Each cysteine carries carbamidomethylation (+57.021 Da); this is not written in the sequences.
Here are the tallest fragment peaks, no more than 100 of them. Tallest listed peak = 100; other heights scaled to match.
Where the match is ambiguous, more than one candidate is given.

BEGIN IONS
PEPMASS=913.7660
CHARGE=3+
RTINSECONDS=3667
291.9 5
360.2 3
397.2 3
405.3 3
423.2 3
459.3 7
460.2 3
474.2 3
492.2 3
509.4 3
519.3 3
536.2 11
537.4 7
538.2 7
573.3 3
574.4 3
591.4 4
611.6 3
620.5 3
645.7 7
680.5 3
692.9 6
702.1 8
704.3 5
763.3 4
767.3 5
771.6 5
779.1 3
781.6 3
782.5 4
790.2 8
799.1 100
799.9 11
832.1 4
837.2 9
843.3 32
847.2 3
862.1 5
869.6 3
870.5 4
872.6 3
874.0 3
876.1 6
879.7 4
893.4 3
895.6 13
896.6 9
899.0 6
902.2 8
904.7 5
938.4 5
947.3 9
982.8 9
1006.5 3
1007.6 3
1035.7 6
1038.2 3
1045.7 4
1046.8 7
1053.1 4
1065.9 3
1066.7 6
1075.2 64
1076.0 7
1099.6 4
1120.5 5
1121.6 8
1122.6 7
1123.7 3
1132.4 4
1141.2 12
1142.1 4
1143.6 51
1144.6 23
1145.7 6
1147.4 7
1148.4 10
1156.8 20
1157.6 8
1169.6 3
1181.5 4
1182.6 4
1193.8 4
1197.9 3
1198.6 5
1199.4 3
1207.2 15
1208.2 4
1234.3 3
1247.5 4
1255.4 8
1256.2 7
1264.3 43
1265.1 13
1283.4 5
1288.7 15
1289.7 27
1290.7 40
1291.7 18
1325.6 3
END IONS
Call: LVNTYGQAAVNAALGDPWNATDNVAR, carrying a calcium ion in place of two protons (+37.947 Da) at an undetermined site (0.40)
Neutral mass: 2738.276 Da
Matched peaks:
b16²⁺: 799.1
y21²⁺: 1075.2
y10: 1143.6
y24²⁺: 1264.3
y8-NH3: 843.3
y10 M+1: 1144.6
y22²⁺: 1156.8
y23²⁺: 1207.2
b22²⁺: 1141.2
y18²⁺: 947.3
y19²⁺: 982.8
y4: 459.3
b5: 591.4
b5-H2O: 573.3
y4 M+1: 460.2

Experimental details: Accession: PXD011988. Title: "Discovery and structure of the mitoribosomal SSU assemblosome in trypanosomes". Taxon: Trypanosoma brucei brucei TREU927. Enzyme used for proteolysis: trypsin. Run on LTQ Orbitrap Elite. The fragment scans are low resolution (about ±0.5 m/z).